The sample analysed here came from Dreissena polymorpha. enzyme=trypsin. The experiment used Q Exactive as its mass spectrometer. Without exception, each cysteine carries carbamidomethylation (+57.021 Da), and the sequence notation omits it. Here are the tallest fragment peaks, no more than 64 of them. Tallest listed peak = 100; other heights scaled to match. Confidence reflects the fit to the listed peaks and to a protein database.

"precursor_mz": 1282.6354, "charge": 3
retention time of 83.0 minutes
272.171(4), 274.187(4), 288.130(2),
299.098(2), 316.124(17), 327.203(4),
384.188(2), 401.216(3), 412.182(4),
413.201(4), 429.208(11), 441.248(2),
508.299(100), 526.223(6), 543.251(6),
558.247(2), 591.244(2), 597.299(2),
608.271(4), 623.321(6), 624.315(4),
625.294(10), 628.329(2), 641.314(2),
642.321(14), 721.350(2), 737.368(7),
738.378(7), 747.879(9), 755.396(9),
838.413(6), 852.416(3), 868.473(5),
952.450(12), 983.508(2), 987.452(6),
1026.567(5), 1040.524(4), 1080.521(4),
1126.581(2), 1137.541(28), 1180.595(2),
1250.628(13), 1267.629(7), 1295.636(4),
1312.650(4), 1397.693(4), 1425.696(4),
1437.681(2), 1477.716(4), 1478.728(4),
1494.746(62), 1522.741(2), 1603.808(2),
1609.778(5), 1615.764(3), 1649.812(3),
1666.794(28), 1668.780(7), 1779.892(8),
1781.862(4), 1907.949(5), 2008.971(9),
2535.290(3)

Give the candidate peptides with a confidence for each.
NSNINVLNQTVDPVSELTQIGDPFLGQNTNDPHVR (confident)

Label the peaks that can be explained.
274.19 y2; 508.30 y4; 623.32 y5; 737.37 y6; 838.41 y7; 952.45 y8; 1080.52 y9; 1137.54 y10; 1250.63 y11; 1397.69 y12; 1494.75 y13; 747.88 y13++; 1609.78 y14; 1666.79 y15; 1779.89 y16; 1907.95 y17; 2008.97 y18; 1267.63 y23++; 316.12 b3; 429.21 b4; 543.25 b5; 642.32 b6; 755.40 b7; 1312.65 b12; 1477.72 y13-NH3; 299.10 b3-NH3; 412.18 b4-NH3; 526.22 b5-NH3; 624.32 b6-H2O; 625.29 b6-NH3; 738.38 b7-NH3; 852.42 b8-NH3; 1180.60 b11-NH3; 1295.64 b12-NH3; 288.13 a3; 401.22 a4; 327.20 int(INV); 413.20 int(TVDP); 441.25 int(NINV); 1478.73 y13-NH3 isotope

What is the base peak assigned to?
For m/z 508.299, the assignment is y4: the last 4 residues (PHVR), charge 1+.

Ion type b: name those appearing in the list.
b3, b4, b5, b6, b7 and b12.

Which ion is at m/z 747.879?
The peak at m/z 747.879 is y13++: the last 13 residues (PFLGQNTNDPHVR), charge 2+.